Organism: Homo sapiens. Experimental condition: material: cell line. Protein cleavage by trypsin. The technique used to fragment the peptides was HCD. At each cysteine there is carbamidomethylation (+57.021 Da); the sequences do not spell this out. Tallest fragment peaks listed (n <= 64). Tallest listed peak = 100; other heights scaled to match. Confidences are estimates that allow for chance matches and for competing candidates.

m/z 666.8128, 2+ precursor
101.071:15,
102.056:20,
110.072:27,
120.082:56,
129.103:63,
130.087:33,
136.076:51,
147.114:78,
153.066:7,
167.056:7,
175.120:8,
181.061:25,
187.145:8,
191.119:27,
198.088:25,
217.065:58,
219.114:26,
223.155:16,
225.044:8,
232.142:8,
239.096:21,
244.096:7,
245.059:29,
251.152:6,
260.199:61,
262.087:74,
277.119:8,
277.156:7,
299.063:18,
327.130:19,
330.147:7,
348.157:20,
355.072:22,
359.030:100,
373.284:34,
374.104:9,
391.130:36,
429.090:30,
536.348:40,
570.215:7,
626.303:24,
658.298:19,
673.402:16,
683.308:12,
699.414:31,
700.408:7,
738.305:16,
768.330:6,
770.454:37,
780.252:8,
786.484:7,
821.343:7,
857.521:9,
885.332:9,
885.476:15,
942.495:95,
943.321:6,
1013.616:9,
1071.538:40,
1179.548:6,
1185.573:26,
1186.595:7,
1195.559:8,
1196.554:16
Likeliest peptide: M(ox)NEGDAYYLLK (prob. 99%)
PTMs: oxidation on M1; Theoretical neutral mass: 1331.6068 Da; Error: +3.2 ppm; Intensity explained: 56%; Organism: Homo sapiens; Precursor neutral mass: 1331.611 Da
Peak identities: 102.06 -> E immonium | 129.10 -> y(1)-H2O | 130.09 -> y(1)-NH3 | 136.08 -> Y immonium | 147.11 -> y(1) | 198.09 -> b(2)-CH4SO | 244.10 -> NE internal | 245.06 -> b(2)-NH3 | 260.20 -> y(2) | 262.09 -> b(2) | 277.16 -> YL internal | 327.13 -> b(3)-CH4SO | 373.28 -> y(3) | 374.10 -> b(3)-NH3 | 391.13 -> b(3) | 536.35 -> y(4) | 570.22 -> b(6)-CH4SO | 658.30 -> prec-NH3²⁺ | 699.41 -> y(5) | 770.45 -> y(6) | 780.25 -> b(7)-NH3 | 885.48 -> y(7) | 942.50 -> y(8) | 943.32 -> b(8)-NH3 | 1071.54 -> y(9) | 1185.57 -> y(10)